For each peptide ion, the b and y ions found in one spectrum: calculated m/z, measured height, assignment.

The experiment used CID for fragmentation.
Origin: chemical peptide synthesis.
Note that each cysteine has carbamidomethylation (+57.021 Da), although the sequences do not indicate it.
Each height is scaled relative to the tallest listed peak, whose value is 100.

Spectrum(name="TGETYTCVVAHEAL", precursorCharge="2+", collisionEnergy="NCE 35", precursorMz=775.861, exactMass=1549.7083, mz_values=[288.119,332.182,389.167,469.241,500.250,540.278,552.230,610.274,632.306,639.346,653.278,674.796,710.314,725.338,738.414,813.308,898.445,912.377,999.493,1011.445,1082.482,1162.556,1219.541,1263.604,1348.584,1392.646,1419.621], intensity_values=[4.6,2.1,4.2,11.1,1.7,14.2,6.5,9.6,2.3,19.7,21.2,35.8,100.0,4.6,11.6,1.8,11.4,6.7,18.1,11.2,5.9,10.5,5.1,6.4,2.8,0.6,1.3], assignment=["b3","y3","b4","y4","y9^2","y5","b5","b11^2","y11^2","y6","b6","b12^2","b13^2","y13^2","y7","b7","y8","b8","y9","b9","b10","y10","b11","y11","b12","y12","b13"])

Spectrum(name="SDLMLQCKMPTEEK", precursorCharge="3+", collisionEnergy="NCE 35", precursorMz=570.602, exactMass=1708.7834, mz_values=[203.066,203.103,276.155,302.153,316.150,367.673,405.198,431.721,447.191,488.733,506.246,511.736,554.253,560.275,575.765,602.780,603.298,632.307,653.304,688.333,697.827,717.825,734.339,754.370,782.346,811.883,848.364,862.434,976.459,1022.465,1107.500,1204.552], intensity_values=[6.5,6.5,2.6,4.0,10.6,0.3,0.6,2.9,6.7,6.9,2.4,5.7,19.6,7.4,0.8,1.7,48.0,60.4,0.6,2.4,60.4,2.3,5.9,100.0,1.5,7.3,1.0,0.4,4.4,0.2,1.7,0.1], assignment=["b2","y3^2","y2","y5^2","b3","y6^2","y3","y7^2","b4","b8^2","y4","y8^2","b9^2","b5","y9^2","b10^2","y5","y10^2","b11^2","b6","y11^2","b12^2","y6","y12^2","b13^2","y13^2","b7","y7","b8","y8","b9","b10"])

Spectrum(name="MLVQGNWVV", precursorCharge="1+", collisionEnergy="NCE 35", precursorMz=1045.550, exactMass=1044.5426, mz_values=[344.200,472.259,643.323,702.357,801.425,829.403,914.509,928.471], intensity_values=[5.9,2.1,4.8,100.0,10.9,35.3,1.1,87.6], assignment=["b3","b4","b6","y6","y7","b7","y8","b8"])

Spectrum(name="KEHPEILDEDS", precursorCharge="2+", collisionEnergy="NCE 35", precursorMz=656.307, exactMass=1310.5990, mz_values=[221.077,258.145,311.153,350.119,367.695,395.204,424.237,465.146,481.751,492.257,527.738,546.272,578.230,592.259,603.786,621.299,691.314,734.383,820.357,847.467,917.410,962.494,1054.469,1091.537,1183.511,1206.564], intensity_values=[3.7,5.2,0.1,3.4,0.9,35.8,1.7,6.5,13.2,0.7,0.1,24.6,14.2,0.3,100.0,11.4,6.1,30.3,1.1,34.8,45.3,23.3,6.1,10.4,1.3,0.9], assignment=["y2","b2","b5^2","y3","b6^2","b3","b7^2","y4","b8^2","b4","y9^2","b9^2","y5","y10^2","b10^2","b5","y6","b6","y7","b7","y8","b8","y9","b9","y10","b10"])

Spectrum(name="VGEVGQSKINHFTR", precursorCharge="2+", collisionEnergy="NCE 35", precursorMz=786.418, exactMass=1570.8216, mz_values=[276.167,286.140,385.208,393.211,423.235,442.230,449.753,458.262,501.778,560.294,565.807,570.288,575.304,594.318,643.852,648.838,657.320,674.337,699.362,708.373,736.884,787.421,898.499,915.516,1002.548,1012.542,1130.607,1149.601,1187.628,1286.696,1296.670,1397.717,1415.739,1472.760], intensity_values=[7.5,17.3,6.9,0.4,23.3,2.8,0.6,1.9,3.5,37.4,3.8,7.3,1.0,30.3,100.0,3.3,13.7,81.8,19.7,14.8,30.8,0.3,29.4,40.4,77.5,17.9,16.8,17.4,55.8,4.3,9.3,8.2,3.2,0.2], assignment=["y2","b3","b4","b8^2","y3","b5","b9^2","y7^2","y8^2","y4","y9^2","b6","b11^2","y10^2","y11^2","b12^2","b7","y5","b13^2","y12^2","y13^2","y6","b9","y7","y8","b10","y9","b11","y10","y11","b12","b13","y12","y13"])

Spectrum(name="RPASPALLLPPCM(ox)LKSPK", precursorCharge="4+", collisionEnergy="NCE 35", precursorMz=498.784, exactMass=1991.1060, mz_values=[147.113,153.769,166.102,191.464,230.150,240.476,244.166,254.161,255.145,290.664,325.198,326.170,331.198,347.206,358.521,360.210,396.216,403.748,412.230,433.910,440.225,459.293,460.290,471.605,509.283,527.635,537.278,557.343,572.377,580.320,580.325,583.656,593.820,612.676,616.007,637.358,650.362,693.404,706.904,719.412,742.422,767.418,806.488,831.465,834.465,874.981,879.443,919.572,976.495,1016.625,1073.548], intensity_values=[0.1,0.1,0.1,0.1,0.2,0.4,0.6,0.5,0.6,0.5,0.5,0.6,0.3,3.4,5.0,0.3,3.4,24.1,1.0,2.6,0.8,0.7,40.3,4.3,0.4,1.3,100.0,0.4,0.5,2.9,2.9,1.0,13.2,0.7,0.8,0.1,8.4,3.0,1.8,0.4,0.3,0.2,5.0,0.1,0.1,0.1,0.1,0.7,0.1,0.1,0.1], assignment=["y1","y4^3","y3^2","y5^3","y4^2","y6^3","y2","b2","b5^2","b6^2","b3","y8^3","y3","b7^2","y9^3","y6^2","y10^3","b8^2","b4","y11^3","y7^2","y4","b9^2","y12^3","b5","y14^3","y9^2","b11^2","y5","b6","y16^3","b16^3","y10^2","y17^3","b17^3","b12^2","y11^2","b7","y12^2","y6","y13^2","b14^2","b8","b15^2","y15^2","b16^2","y7","b9","y8","b10","y9"])

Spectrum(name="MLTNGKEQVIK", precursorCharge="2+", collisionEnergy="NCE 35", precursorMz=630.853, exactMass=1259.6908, mz_values=[245.132,260.197,323.173,346.180,359.265,387.694,401.245,458.267,460.222,487.324,501.258,508.790,517.244,557.800,565.332,616.366,645.339,744.461,774.381,801.483,902.440,915.526,1001.508,1016.573,1114.593,1129.658], intensity_values=[12.0,8.9,0.8,6.3,4.6,1.8,4.2,12.6,18.7,12.6,35.1,100.0,6.8,13.6,22.6,25.5,3.4,7.1,11.6,37.0,8.4,23.4,27.4,56.6,33.0,2.3], assignment=["b2","y2","b6^2","b3","y3","b7^2","y7^2","y8^2","b4","y4","b9^2","y9^2","b5","b10^2","y10^2","y5","b6","y6","b7","y7","b8","y8","b9","y9","b10","y10"])

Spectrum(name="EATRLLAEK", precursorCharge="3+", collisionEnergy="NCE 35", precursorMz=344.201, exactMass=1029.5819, mz_values=[147.113,174.100,201.087,230.642,276.155,286.164,287.184,302.135,347.193,365.235,415.758,451.277,460.277,571.320,573.361,684.404], intensity_values=[23.0,3.7,8.3,5.0,9.7,1.4,3.8,0.6,100.0,6.2,30.5,35.9,20.7,0.2,4.6,0.6], assignment=["y1","y3^2","b2","y4^2","y2","b5^2","y5^2","b3","y3","y6^2","y7^2","y8^2","y4","b5","y5","b6"])

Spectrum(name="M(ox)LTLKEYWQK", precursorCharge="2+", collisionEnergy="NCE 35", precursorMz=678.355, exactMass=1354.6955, mz_values=[261.127,275.171,362.174,366.702,377.182,448.233,461.251,475.258,497.771,603.353,605.302,624.314,732.396,753.357,881.452,895.459,994.536,1081.539,1095.583,1208.667,1209.597], intensity_values=[34.3,13.4,21.4,1.3,0.4,1.6,35.1,8.9,5.7,7.2,21.0,100.0,34.3,90.5,94.9,35.7,64.5,42.0,88.1,4.8,43.4], assignment=["b2","y2","b3","b6^2","y5^2","b7^2","y3","b4","y7^2","b5","b9^2","y4","b6","y5","y6","b7","y7","b8","y8","y9","b9"])

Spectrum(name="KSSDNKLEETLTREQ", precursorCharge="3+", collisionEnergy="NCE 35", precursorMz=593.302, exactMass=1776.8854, mz_values=[209.600,216.134,267.138,276.119,303.166,330.669,374.203,387.211,418.193,432.220,451.733,503.246,516.254,532.236,533.268,566.778,623.320,623.836,646.352,660.331,673.844,680.857,738.370,747.400,751.894,773.415,781.886,816.415,825.402,876.442,902.458,1005.485,1031.500,1118.569,1132.548,1245.632,1246.664,1360.707], intensity_values=[0.1,0.8,0.1,0.9,0.8,0.1,0.8,2.5,7.0,8.6,4.2,0.5,7.8,3.1,37.0,5.5,9.1,9.1,19.4,6.5,2.0,15.0,4.4,21.8,12.1,6.3,20.2,43.8,100.0,15.8,2.0,10.9,1.5,4.4,0.3,0.1,0.2,0.1], assignment=["b4^2","b2","y4^2","y2","b3","b6^2","y6^2","b7^2","b4","y3","b8^2","y8^2","b9^2","b5","y4","b10^2","b11^2","y10^2","y5","b6","b12^2","y11^2","y12^2","y6","b13^2","b7","y13^2","b14^2","y14^2","y7","b8","y8","b9","y9","b10","b11","y10","y11"])

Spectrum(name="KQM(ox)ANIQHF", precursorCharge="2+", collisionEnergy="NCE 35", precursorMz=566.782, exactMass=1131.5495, mz_values=[166.086,238.120,257.161,272.648,295.142,303.145,351.684,365.188,404.196,415.713,431.204,438.705,484.243,502.735,544.288,589.276,658.331,702.360,729.368,830.419,876.403,967.478,1004.462], intensity_values=[0.7,0.7,7.3,0.1,1.0,66.7,3.9,0.8,3.3,2.4,11.8,4.3,100.0,31.9,31.7,5.6,8.2,18.8,16.3,90.4,20.7,2.4,12.9], assignment=["y1","b4^2","b2","y4^2","b5^2","y2","b6^2","y6^2","b3","b7^2","y3","y7^2","b8^2","y8^2","y4","b5","y5","b6","y6","b7","y7","b8","y8"])

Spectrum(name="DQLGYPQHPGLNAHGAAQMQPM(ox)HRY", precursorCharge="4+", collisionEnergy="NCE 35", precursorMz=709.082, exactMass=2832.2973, mz_values=[208.097,238.124,240.448,244.093,283.134,338.182,357.177,360.168,369.501,393.180,414.198,424.198,470.220,475.241,481.552,505.231,510.248,529.255,543.245,547.257,553.747,577.262,589.266,603.799,619.299,622.277,624.784,632.298,653.295,674.314,677.984,696.339,705.666,719.329,720.671,721.824,753.022,757.343,764.868,793.379,802.373,807.376,814.364,828.898,847.388,864.416,870.906,884.748,899.417,906.764,928.445,939.432,947.944,978.428,993.966,1016.473,1036.485,1057.995,1080.502,1093.506,1106.487,1106.521,1129.029,1177.524,1206.590,1210.560,1248.561,1248.568,1305.583,1320.633,1326.619,1391.670,1442.642,1727.825], intensity_values=[0.1,0.1,0.2,6.2,0.2,0.5,3.0,1.1,0.2,0.1,2.0,0.2,0.3,1.3,0.5,0.4,0.5,0.4,0.4,0.2,0.4,6.2,0.6,0.5,1.8,0.5,0.8,5.5,1.7,1.0,5.1,2.0,0.1,4.0,1.8,1.3,1.1,0.4,0.8,0.4,0.6,11.6,0.4,1.7,0.8,100.0,0.4,0.3,0.6,0.5,1.1,1.1,8.8,0.4,0.5,2.4,0.2,1.3,0.3,0.1,0.2,0.2,0.6,0.2,0.1,0.1,0.1,0.1,0.1,0.1,0.1,0.1,0.1,0.1], assignment=["y4^3","y3^2","y5^3","b2","y6^3","y2","b3","y5^2","y8^3","y9^3","b4","y6^2","b8^2","y3","y12^3","y13^3","b14^3","b15^3","y14^3","b10^2","y8^2","b5","y9^2","b11^2","b18^3","y4","y10^2","y17^3","y11^2","b6","y18^3","b13^2","b20^3","y5","y19^3","y12^2","y20^3","y13^2","b14^2","b15^2","b7","y21^3","y14^2","b16^2","y6","b17^2","y15^2","b24^3","y16^2","y24^3","b18^2","b8","y17^2","y7","b19^2","y18^2","b9","b20^2","y19^2","b10","y8","b21^2","y20^2","y9","b11","y21^2","y10","b23^2","y11","b12","b24^2","b13","y12","b17"])

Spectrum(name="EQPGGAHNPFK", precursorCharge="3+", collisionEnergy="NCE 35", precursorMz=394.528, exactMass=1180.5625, mz_values=[147.113,196.121,253.142,258.108,294.181,321.672,339.154,355.161,357.190,385.701,414.212,462.738,469.204,505.277,518.236,526.767,540.241,642.336], intensity_values=[0.1,0.1,0.1,1.0,0.1,0.1,0.1,0.1,0.5,1.9,3.8,100.0,0.1,0.2,0.1,0.1,0.1,0.1], assignment=["y1","y3^2","y4^2","b2","y2","y5^2","b7^2","b3","y6^2","y7^2","y8^2","y9^2","b5","y4","b10^2","y10^2","b6","y5"])